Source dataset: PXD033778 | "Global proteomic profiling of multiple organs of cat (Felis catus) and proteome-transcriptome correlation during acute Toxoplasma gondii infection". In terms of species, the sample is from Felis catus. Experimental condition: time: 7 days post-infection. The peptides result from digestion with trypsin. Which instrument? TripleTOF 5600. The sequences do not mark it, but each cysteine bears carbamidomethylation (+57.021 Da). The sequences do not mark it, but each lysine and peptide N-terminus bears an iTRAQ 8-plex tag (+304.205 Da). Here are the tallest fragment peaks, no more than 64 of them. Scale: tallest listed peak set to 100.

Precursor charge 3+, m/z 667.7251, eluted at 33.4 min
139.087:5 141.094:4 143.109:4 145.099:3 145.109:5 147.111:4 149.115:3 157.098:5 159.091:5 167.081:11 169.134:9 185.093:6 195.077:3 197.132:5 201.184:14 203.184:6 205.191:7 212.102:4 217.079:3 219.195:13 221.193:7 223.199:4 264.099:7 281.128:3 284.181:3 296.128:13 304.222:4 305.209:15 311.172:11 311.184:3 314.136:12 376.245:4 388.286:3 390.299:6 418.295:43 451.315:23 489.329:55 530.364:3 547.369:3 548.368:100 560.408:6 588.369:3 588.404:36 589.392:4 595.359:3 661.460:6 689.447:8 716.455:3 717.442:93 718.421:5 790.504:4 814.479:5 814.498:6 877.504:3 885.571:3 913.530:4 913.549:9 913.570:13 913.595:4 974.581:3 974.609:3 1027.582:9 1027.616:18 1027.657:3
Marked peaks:
  548.37 y2+
  717.44 b4+
  489.33 b2+
  418.30 b1+
  588.40 b3+
  451.32 y1+
  1027.62 b7+
  913.57 b6+
  314.14 int PSE
  311.17 int PVN
  167.08 int PS-H2O
  689.45 a4+
  185.09 int PS
  390.30 a1+
  661.46 y3+
  560.41 a3+
  814.50 b5+
  157.10 int PS-CO
  212.10 int NP
  790.50 y4+
  974.58 y6+
  885.57 a6+
  530.36 y2-H2O+
Best match: IAVEPVNPSELPK
Chance of being right: 99%
PTMs: only the fixed ones | Calculated monoisotopic mass: 2000.1768 Da | Precursor mass error: -11.6 ppm | Intensity explained: 69% | Cleavages seen: 11 of 12 | Protein match: 116 kDa U5 small nuclear ribonucleoprotein component (EFTUD2, A0ABI7WSW4) | Residues: 599-611 | Species: Felis catus | Neutral mass: 2000.153 Da